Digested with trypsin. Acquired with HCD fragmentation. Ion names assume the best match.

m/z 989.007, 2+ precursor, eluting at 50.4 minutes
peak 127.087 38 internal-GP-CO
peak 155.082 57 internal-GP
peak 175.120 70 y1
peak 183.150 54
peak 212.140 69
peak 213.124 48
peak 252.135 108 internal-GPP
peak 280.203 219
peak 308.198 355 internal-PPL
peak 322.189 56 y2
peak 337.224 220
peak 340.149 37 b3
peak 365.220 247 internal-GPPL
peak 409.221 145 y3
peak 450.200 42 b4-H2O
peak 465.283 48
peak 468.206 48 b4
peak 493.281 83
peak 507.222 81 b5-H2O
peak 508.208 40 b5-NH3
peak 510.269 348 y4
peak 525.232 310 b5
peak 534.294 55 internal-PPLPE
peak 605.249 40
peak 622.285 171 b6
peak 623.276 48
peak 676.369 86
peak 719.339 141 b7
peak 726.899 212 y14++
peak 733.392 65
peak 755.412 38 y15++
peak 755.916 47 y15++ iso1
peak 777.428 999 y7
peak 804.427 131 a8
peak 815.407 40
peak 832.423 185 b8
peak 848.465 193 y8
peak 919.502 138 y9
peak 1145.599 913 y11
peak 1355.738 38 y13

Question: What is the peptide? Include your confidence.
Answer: (-17.03)-QDLQGPPLPEAAPGITSFR
Match probability: 0.99
Close rivals: none close

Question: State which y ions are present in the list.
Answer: y1, y2, y3, y4, y7, y8, y9, y11, y13, y14 and y15.